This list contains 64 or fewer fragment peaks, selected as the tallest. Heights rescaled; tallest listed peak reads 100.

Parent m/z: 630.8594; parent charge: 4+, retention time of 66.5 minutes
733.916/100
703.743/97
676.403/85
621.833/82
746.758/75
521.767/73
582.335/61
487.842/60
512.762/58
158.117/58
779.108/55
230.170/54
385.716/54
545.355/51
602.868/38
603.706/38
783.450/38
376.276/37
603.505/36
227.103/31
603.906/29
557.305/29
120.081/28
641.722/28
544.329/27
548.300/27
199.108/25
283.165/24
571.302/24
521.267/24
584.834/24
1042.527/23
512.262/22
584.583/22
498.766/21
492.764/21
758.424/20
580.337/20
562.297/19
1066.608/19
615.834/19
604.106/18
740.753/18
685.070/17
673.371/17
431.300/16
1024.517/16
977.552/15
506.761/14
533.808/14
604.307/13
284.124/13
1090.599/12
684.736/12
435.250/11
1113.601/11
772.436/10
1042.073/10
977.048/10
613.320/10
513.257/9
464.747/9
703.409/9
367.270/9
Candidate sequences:
#1 (tmt)-IPEGEK(lac)VDFDDIQK(tmt)K(tmt), 75%
Observed mass: 2519.408 Da
Interpreted peaks:
- y_8²⁺, 733.92
- y_7²⁺, 676.40
- y_4²⁺, 487.84
- tag ion, 230.17
- y_5²⁺, 545.36
- y_6²⁺, 602.87
- y_9²⁺, 783.45
- y_1, 376.28
- imm F, 120.08
- y_3²⁺, 431.30
- internal-PEG, 284.12
- y_2²⁺, 367.27

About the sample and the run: Biological source: Mus musculus. Proteolysis was carried out with trypsin. Mass spectrometer: Orbitrap Fusion Lumos.